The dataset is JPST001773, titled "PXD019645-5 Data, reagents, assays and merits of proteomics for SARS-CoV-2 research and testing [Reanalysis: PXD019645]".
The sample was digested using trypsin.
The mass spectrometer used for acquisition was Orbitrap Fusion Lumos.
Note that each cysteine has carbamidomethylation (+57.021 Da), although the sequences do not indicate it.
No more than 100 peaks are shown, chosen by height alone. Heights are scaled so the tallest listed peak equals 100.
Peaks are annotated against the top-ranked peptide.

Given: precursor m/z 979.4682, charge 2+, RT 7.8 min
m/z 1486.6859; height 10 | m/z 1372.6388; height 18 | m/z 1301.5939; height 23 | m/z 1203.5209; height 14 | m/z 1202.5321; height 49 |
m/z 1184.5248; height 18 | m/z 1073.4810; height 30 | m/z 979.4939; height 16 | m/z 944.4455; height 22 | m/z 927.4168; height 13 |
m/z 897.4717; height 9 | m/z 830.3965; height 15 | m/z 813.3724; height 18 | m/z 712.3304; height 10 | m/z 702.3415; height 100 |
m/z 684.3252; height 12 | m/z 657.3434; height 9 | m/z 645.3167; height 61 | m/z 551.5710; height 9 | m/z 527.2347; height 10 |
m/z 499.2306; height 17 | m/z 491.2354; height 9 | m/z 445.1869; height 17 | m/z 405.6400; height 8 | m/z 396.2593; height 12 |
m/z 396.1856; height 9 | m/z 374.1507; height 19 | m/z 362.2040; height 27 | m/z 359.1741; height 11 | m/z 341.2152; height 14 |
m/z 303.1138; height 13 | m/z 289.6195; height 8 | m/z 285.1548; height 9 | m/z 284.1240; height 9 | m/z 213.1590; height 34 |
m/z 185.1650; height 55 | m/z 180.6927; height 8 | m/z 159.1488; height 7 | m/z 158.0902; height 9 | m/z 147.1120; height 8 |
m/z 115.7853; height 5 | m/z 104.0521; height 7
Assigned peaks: y7 702.3415, y6 645.3167, a2 185.1650, y11 1202.5321, b2 213.1590, y10 1073.4810, y3 362.2040, y12 1301.5939, y9 944.4455, int(AGMN) 374.1507, y8-NH3 813.3724, y11-H2O 1184.5248, y13 1372.6388, y8 830.3965, b4 341.2152, y9-NH3 927.4168, int(GMN) 303.1138, y7-H2O 684.3252, y14 1486.6859, b7 657.3434, int(NAV) 285.1548, int(PGE) 284.1240, y1 147.1120, immonium M 104.0521
Rank 1: VIAGMNAVEENQGPGESQK
P(correct): 99%
PTMs: none; Precursor mass error: +0.4 ppm; Matched intensity: 76%; Backbone bonds with an ion: 13 of 18; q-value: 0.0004; Observed mass: 1956.922 Da; Residues the ladder does not order: V1-I2, A3-G4, P14-E16, S17-Q18